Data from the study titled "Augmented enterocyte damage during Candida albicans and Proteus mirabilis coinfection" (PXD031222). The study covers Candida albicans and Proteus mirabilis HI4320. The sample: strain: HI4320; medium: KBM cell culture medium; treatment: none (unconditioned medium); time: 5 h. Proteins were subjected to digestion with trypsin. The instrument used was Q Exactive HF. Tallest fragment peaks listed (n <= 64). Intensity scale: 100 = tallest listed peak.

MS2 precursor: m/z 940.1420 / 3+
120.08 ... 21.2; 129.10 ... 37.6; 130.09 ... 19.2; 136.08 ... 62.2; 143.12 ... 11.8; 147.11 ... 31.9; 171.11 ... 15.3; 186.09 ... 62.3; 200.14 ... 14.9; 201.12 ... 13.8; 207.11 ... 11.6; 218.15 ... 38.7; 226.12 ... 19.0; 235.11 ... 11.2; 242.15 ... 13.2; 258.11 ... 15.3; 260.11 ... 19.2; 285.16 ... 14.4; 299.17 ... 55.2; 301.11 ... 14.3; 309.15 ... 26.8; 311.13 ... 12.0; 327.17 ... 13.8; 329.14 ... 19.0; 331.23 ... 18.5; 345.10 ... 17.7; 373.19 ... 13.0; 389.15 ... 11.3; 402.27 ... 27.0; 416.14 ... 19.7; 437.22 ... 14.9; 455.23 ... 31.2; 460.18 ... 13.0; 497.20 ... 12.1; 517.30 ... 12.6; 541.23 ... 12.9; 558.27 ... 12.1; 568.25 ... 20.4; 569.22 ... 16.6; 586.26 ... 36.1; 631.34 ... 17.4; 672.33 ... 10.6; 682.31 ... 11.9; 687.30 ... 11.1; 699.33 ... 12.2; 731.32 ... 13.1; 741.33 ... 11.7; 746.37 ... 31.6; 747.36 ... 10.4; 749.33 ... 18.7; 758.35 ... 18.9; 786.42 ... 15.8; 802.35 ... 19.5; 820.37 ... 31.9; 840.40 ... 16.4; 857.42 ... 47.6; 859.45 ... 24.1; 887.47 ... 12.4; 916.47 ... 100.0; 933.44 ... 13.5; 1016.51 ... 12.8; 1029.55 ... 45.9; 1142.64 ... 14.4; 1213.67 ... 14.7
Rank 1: GQLMQEAVPAGTGAMYAIIGLDNDAIAK, almost certain, 99%
Modifications: none
Molecular formula: C122H200N32O40S2
Monoisotopic mass: 2817.4041 Da
Precursor mass error: +0.0 ppm
Matched intensity: 74%
Source protein: Malonyl CoA-acyl carrier protein transacylase (fabD, B4ETC8)
Protein positions: 118-145
Observed mass: 2817.404 Da
What each peak is:
147.11	y1
218.15	y2
331.23	y3
402.27	y4
517.30	y5
631.34	y6
746.37	y7
859.45	y8
916.47	y9
1029.55	y10
1142.64	y11
1213.67	y12
186.09	b2
299.17	b3
558.27	b5
758.35	b7
857.42	b8
129.10	y1-H2O
130.09	y1-NH3
200.14	y2-H2O
201.12	y2-NH3
741.33	b7-NH3
840.40	b8-NH3
143.12	int. AV-CO
171.11	int. AV
207.11	int. YA-CO
226.12	int. PAG
235.11	int. YA
242.15	int. QL
258.11	int. QE
260.11	int. MQ
301.11	int. NDA
311.13	int. QEA-H2O
327.17	int. PAGT
329.14	int. QEA
345.10	int. DND
373.19	int. QLM
389.15	int. MQE
416.14	int. DNDA
455.23	int. PAGTGA
460.18	int. MQEA
136.08	immonium Y